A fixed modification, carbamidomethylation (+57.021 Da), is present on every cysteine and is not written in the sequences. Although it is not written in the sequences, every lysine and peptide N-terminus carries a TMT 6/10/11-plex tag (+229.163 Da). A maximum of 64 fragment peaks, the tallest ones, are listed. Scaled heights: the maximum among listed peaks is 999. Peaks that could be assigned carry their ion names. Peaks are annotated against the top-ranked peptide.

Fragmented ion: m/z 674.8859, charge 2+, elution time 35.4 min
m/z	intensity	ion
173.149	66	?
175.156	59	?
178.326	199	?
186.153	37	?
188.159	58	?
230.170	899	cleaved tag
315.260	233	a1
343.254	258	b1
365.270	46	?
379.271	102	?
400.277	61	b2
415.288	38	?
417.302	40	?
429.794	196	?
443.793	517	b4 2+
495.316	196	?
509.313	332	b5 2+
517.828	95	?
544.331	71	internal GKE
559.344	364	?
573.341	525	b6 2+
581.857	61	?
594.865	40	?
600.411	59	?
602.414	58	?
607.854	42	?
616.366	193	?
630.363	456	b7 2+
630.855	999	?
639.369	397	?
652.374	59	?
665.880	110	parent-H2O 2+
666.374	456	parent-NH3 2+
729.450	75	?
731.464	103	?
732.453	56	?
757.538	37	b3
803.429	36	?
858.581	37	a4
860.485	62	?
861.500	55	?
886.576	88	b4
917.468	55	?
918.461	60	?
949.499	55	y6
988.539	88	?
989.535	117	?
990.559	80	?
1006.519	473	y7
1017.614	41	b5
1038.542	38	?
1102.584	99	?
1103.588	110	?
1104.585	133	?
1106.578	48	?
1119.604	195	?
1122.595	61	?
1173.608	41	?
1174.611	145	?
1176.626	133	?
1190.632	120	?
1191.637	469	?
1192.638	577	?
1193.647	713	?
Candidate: IGKEMQNA (0.99)
Elemental formula: C52[13C]8H103N13[15N]2O17S | Calculated mass: 1347.7586 Da | Error: -1.0 ppm | Share of listed intensity explained: 40% | Bonds covered: 7 of 7 | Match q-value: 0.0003 | Neutral mass: 1347.757 Da

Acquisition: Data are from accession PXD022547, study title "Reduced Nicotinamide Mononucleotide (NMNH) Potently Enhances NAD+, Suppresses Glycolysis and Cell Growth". Organism: Homo sapiens. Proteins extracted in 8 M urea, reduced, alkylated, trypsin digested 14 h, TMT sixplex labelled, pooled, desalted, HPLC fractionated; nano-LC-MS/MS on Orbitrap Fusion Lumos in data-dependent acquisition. The sample: material: cultured cells. The digestion used trypsin. Instrument = Orbitrap Fusion Lumos; fragmentation = HCD.